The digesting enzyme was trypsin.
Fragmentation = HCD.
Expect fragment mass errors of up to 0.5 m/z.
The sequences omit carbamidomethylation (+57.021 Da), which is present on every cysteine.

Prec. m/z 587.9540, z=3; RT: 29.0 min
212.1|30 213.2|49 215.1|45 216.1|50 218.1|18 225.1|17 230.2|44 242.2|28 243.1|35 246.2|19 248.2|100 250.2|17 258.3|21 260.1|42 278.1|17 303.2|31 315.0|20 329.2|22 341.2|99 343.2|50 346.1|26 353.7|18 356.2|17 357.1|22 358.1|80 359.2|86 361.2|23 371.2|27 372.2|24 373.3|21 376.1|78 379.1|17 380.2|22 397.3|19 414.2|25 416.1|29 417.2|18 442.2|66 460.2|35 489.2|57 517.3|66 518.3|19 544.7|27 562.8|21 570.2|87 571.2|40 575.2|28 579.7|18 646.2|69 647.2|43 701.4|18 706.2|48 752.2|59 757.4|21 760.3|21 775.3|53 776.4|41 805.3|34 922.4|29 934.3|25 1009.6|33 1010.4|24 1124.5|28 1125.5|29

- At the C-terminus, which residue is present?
  R, that is, arginine.

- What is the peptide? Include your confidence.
  #1 MKTNYDSFEETIKR (0.99)

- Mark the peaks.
  260.1: b(2); 303.2: y(2); 361.2: b(3); 416.1: y(3); 517.3: y(4); 518.3: y(4) M+1; 562.8: y(9)(2+); 646.2: y(5); 701.4: y(11)(2+); 752.2: y(12)(2+); 757.4: y(6)-18; 775.3: y(6); 922.4: y(7); 1009.6: y(8); 1010.4: y(8) M+1; 1124.5: y(9)

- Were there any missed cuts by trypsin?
  Cleavage was missed after K2 and K13, for a total of 2.

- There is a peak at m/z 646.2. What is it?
  The signal at m/z 646.2 corresponds to y(5), namely the last 5 residues (ETIKR), charge 1+.